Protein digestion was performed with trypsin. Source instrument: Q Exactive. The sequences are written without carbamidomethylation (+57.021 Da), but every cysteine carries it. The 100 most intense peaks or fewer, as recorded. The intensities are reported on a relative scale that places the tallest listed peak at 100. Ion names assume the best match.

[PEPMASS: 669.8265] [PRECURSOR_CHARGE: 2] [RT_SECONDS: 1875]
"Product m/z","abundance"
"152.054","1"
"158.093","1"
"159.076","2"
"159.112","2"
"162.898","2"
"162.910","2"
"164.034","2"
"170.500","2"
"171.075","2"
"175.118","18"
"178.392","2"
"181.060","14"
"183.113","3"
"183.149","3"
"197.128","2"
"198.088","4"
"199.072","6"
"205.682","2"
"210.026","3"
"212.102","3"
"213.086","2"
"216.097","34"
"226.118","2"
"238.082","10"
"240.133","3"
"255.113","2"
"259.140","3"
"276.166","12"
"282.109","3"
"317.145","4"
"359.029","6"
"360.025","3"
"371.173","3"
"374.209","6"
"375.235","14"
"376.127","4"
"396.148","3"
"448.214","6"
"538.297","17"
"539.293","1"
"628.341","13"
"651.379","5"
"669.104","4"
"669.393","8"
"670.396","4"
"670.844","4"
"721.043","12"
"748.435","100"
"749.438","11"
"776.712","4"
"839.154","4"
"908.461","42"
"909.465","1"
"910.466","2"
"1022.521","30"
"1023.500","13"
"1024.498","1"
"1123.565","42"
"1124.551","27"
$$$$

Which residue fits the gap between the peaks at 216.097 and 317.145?
Observed difference: 101.048. Matching residue: threonine (T). Residue mass: 101.048.

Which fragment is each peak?
  175.118 y1
  276.166 y2
  375.235 y3
  538.297 y4
  651.379 y5
  748.435 y6
  908.461 y7
  1022.521 y8
  1123.565 y9
  216.097 b2
  317.145 b3
  158.093 y1-NH3
  259.140 y2-NH3
  198.088 b2-H2O
  199.072 b2-NH3
  371.173 int. CPL
  374.209 int. PLY
  376.127 int. TNC
  749.438 y6 isotope
  909.465 y7 isotope

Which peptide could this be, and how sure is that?
SQTNCPLYVTR
Match confidence: near certain, 99%
Lower-ranked matches: none

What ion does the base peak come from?
Assignment for m/z 748.435: y6, i.e. the last 6 residues (PLYVTR), charge 1+.